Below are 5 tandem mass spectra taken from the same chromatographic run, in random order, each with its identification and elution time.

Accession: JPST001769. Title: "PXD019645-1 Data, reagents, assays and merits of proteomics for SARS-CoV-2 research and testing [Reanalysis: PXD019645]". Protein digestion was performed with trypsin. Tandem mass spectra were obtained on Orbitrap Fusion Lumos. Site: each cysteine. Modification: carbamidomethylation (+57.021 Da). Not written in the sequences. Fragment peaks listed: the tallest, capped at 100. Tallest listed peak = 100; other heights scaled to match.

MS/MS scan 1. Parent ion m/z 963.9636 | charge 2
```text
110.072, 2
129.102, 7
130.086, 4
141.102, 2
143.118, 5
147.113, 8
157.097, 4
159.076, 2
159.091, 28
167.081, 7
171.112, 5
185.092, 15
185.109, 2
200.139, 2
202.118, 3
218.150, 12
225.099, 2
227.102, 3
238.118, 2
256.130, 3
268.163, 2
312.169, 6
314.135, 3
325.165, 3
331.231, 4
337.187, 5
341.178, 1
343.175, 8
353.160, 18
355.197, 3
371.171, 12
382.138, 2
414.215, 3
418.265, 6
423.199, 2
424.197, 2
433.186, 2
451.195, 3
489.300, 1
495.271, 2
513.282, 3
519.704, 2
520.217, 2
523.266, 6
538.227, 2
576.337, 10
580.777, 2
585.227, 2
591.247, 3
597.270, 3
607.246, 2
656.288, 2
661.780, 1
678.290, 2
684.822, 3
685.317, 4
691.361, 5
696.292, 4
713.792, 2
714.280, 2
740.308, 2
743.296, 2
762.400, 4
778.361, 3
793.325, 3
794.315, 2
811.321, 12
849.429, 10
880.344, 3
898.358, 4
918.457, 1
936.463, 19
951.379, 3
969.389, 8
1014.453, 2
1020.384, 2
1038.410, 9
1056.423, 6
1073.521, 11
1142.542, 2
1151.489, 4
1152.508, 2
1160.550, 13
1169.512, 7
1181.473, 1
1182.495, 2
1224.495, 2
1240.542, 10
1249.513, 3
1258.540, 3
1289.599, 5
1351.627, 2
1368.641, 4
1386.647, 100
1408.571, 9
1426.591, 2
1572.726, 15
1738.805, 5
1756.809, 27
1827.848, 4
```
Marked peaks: {"110.072": "immonium H", "129.102": "y1-H2O", "130.086": "y1-NH3", "143.118": "a2", "147.113": "y1", "157.097": "internal-PS-CO", "159.076": "internal-SA", "159.091": "immonium W", "167.081": "internal-PS-H2O", "171.112": "b2", "185.092": "internal-PS", "200.139": "y2-H2O", "218.150": "y2", "225.099": "internal-SH", "227.102": "internal-PE", "238.118": "internal-APS-H2O", "256.130": "internal-APS", "268.163": "b3", "314.135": "internal-PES", "331.231": "y3", "337.187": "b4-H2O", "353.160": "internal-PSW-H2O", "355.197": "b4", "371.171": "internal-PSW", "418.265": "y4", "451.195": "internal-PESH", "489.300": "y5", "523.266": "b5-H2O", "538.227": "internal-PESHS", "576.337": "y6", "580.777": "y12 2+", "597.270": "internal-PSWPE", "684.822": "y14-H2O 2+", "685.317": "y14-NH3 2+", "691.361": "y7", "762.400": "y8", "849.429": "y9", "918.457": "y10-H2O", "936.463": "y10", "1073.521": "y11", "1142.542": "y12-H2O", "1160.550": "y12", "1289.599": "y13", "1368.641": "y14-H2O", "1386.647": "y14", "1572.726": "y15", "1738.805": "y17-H2O", "1756.809": "y17", "1827.848": "y18"}
Proposed peptide: VAPSWPESHSSADSASLAK 99%
Retention time: 7.2 min

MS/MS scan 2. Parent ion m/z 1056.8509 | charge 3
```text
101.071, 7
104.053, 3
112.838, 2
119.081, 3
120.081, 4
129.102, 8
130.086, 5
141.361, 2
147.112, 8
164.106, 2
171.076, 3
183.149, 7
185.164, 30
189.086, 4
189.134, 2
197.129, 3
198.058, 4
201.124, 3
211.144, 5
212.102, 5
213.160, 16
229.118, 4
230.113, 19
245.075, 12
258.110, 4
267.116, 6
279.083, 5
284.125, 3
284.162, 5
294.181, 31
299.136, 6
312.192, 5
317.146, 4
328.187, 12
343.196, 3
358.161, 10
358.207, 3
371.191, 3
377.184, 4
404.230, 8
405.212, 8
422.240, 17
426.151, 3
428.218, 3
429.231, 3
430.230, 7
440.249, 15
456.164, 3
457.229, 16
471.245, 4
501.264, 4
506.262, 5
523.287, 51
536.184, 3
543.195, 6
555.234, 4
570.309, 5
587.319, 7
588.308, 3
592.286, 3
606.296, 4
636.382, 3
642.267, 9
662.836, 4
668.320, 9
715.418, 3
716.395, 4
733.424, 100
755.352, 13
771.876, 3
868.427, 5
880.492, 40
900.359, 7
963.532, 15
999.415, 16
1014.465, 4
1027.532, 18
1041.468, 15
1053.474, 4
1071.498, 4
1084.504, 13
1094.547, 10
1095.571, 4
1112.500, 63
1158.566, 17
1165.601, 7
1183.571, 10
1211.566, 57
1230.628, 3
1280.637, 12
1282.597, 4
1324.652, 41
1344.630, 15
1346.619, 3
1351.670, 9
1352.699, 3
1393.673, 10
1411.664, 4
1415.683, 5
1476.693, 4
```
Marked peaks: {"101.071": "immonium Q", "104.053": "immonium M", "120.081": "immonium F", "129.102": "y1-H2O", "130.086": "y1-NH3", "147.112": "y1", "171.076": "internal-ST-H2O", "183.149": "internal-PI-CO", "185.164": "a2", "189.086": "internal-ST", "201.124": "internal-LS", "211.144": "internal-PI", "212.102": "internal-TQ-H2O", "213.160": "b2", "229.118": "internal-ID", "230.113": "internal-TQ", "245.075": "internal-DE", "258.110": "internal-ADA", "279.083": "internal-MM[Oxidation]", "294.181": "y2", "299.136": "internal-STQ-H2O", "312.192": "internal-PIT", "317.146": "internal-STQ", "328.187": "b3", "343.196": "internal-TQL", "358.161": "internal-IDE", "358.207": "y6-H2O 2+", "371.191": "internal-LADA", "377.184": "internal-TQF", "404.230": "y3-H2O", "405.212": "y3-NH3", "422.240": "y3", "426.151": "internal-MM[Oxidation]F", "429.231": "a4", "430.230": "internal-LSTQ", "440.249": "internal-PITQ", "456.164": "internal-SCHA", "457.229": "b4", "471.245": "internal-IDEL", "506.262": "y4-NH3", "523.287": "y4", "570.309": "b5", "587.319": "internal-PITQF", "606.296": "b11 2+", "662.836": "b12 2+", "715.418": "y6-H2O", "716.395": "y6-NH3", "733.424": "y6", "868.427": "b16-H2O 2+", "880.492": "y7", "963.532": "y8-CH4SO", "1027.532": "y8", "1041.468": "b9", "1071.498": "b20 2+", "1084.504": "a10", "1112.500": "b10", "1158.566": "y9", "1165.601": "y10-CH4SO", "1183.571": "a11", "1211.566": "b11", "1280.637": "y11-CH4SO", "1324.652": "b12", "1344.630": "y11", "1351.670": "y12-CH4SO", "1393.673": "b13-H2O", "1415.683": "y12"}
Proposed peptide: VIDELSSCHAVLSTQLADAMM[Oxidation]FPITQFK 98%
Retention time: 16.1 min

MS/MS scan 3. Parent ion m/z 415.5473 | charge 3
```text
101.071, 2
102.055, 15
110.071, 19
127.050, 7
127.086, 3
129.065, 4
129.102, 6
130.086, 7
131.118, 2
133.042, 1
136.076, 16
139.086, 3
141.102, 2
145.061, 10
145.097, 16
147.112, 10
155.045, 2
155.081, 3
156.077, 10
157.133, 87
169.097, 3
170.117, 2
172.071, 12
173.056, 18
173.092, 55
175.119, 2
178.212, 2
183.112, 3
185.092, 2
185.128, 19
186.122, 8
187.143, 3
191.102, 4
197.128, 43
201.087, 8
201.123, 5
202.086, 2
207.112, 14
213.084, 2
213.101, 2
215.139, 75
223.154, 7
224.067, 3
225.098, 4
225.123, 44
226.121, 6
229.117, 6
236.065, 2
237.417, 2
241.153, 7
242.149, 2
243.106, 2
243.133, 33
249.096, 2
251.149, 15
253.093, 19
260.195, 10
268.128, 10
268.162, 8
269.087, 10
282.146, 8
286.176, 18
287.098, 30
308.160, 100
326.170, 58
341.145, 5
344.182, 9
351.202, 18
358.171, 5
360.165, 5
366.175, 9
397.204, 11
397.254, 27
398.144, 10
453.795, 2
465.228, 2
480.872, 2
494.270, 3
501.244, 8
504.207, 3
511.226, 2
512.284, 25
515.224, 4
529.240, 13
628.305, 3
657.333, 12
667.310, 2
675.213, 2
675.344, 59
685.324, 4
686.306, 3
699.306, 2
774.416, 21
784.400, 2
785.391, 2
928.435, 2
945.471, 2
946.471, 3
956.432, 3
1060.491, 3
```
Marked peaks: {"110.071": "immonium H", "129.102": "y1-H2O", "130.086": "y1-NH3", "136.076": "immonium Y", "147.112": "y1", "157.133": "a2", "185.128": "b2", "260.195": "y2", "282.146": "b3-H2O", "287.098": "internal-DGN", "366.175": "internal-DHL", "397.254": "y3", "494.270": "y4-H2O", "512.284": "y4", "515.224": "internal-VYDH", "529.240": "internal-YDHL", "657.333": "y5-H2O", "675.344": "y5", "774.416": "y6", "928.435": "y8-NH3", "945.471": "y8", "946.471": "y8 isotope", "1060.491": "y9"}
Proposed peptide: ALDGNVYDHLK 99%
Retention time: 7.2 min

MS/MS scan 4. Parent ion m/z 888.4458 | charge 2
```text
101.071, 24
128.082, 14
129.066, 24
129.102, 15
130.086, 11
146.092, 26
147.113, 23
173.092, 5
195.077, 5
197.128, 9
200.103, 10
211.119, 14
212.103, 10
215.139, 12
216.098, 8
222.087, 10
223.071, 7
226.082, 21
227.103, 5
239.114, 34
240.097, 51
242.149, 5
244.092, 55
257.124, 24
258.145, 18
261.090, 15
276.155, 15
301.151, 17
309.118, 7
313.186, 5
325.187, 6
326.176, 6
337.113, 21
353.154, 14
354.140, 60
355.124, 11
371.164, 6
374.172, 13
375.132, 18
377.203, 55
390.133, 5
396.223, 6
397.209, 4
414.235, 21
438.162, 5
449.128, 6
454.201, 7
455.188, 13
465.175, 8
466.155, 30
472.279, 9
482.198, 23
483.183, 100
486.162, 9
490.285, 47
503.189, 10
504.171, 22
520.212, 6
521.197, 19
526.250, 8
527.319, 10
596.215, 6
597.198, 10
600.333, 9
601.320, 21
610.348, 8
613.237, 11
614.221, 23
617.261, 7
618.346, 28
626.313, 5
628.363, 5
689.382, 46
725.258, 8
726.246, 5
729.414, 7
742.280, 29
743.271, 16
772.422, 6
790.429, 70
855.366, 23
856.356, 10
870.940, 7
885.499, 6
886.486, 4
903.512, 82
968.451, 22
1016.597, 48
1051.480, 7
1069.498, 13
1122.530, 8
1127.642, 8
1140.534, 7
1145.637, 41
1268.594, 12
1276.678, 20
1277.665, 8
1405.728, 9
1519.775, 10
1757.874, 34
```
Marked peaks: {"101.071": "a1", "129.102": "y1-H2O", "130.086": "y1-NH3", "147.113": "y1", "173.092": "internal-TA", "197.128": "internal-LT-H2O", "200.103": "internal-AQ", "215.139": "internal-LT", "216.098": "internal-NE-CO", "226.082": "internal-NE-H2O", "239.114": "b2-H2O", "240.097": "b2-NH3", "242.149": "internal-QL", "244.092": "internal-NE", "257.124": "b2", "258.145": "y2-H2O", "261.090": "internal-EM", "276.155": "y2", "301.151": "internal-TAQ", "313.186": "internal-AQL", "353.154": "b3-H2O", "354.140": "b3-NH3", "371.164": "b3", "374.172": "internal-MEI", "375.132": "internal-NEM", "377.203": "y3", "390.133": "internal-EME", "414.235": "internal-LTAQ", "472.279": "y4-H2O", "482.198": "b4-H2O", "483.183": "b4-NH3", "490.285": "y4", "503.189": "internal-QNEM", "504.171": "internal-NEME", "600.333": "y5-H2O", "601.320": "y5-NH3", "613.237": "b5-H2O", "614.221": "b5-NH3", "618.346": "y5", "689.382": "y6", "742.280": "b6-H2O", "743.271": "b6-NH3", "772.422": "y7-H2O", "790.429": "y7", "855.366": "b7-H2O", "856.356": "b7-NH3", "885.499": "y8-H2O", "886.486": "y8-NH3", "903.512": "y8", "968.451": "b8-H2O", "1016.597": "y9", "1069.498": "b9-H2O", "1140.534": "b10-H2O", "1145.637": "y10", "1268.594": "b11-H2O", "1276.678": "y11", "1405.728": "y12", "1519.775": "y13"}
Proposed peptide: QQNEMEILTAQLTEK 99%
Retention time: 13.0 min

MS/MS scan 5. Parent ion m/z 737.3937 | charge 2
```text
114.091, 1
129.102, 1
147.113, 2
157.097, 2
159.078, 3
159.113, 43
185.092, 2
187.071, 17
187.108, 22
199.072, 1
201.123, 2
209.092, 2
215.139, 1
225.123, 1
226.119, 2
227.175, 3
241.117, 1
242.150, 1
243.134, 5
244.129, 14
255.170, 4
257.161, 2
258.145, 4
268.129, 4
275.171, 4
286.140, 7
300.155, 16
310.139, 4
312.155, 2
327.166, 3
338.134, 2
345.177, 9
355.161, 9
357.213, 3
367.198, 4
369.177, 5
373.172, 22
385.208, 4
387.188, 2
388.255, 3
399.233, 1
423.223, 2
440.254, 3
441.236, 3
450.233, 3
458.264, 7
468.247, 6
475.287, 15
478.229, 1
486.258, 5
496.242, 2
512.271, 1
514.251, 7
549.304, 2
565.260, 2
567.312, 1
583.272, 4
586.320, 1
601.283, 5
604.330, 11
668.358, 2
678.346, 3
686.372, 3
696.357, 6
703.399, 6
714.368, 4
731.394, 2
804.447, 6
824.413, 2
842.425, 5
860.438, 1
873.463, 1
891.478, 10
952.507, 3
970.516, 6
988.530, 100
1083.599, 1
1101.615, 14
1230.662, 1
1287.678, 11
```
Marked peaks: {"129.102": "y1-H2O", "147.113": "y1", "157.097": "internal-VG", "159.113": "a2", "185.092": "internal-PS", "187.071": "internal-GE", "187.108": "b2", "201.123": "internal-TV", "215.139": "internal-EL-CO", "225.123": "internal-EL-H2O", "226.119": "b3-H2O", "242.150": "internal-LQ", "243.134": "internal-EL", "244.129": "b3", "257.161": "y2-H2O", "258.145": "y2-NH3", "268.129": "internal-VGE-H2O", "275.171": "y2", "286.140": "internal-VGE", "300.155": "internal-GEL", "345.177": "a4", "355.161": "b4-H2O", "373.172": "b4", "385.208": "internal-PSTV", "388.255": "y3", "458.264": "y4-NH3", "468.247": "b5-H2O", "475.287": "y4", "486.258": "b5", "514.251": "internal-PSTVE", "586.320": "y5-H2O", "601.283": "internal-PSTVES", "604.330": "y5", "686.372": "y6-NH3", "703.399": "y6", "804.447": "y7", "873.463": "y8-H2O", "891.478": "y8", "970.516": "y9-H2O", "988.530": "y9", "1083.599": "y10-H2O", "1101.615": "y10", "1230.662": "y11", "1287.678": "y12"}
Proposed peptide: SVGELPSTVESLQK 99%
Retention time: 9.9 min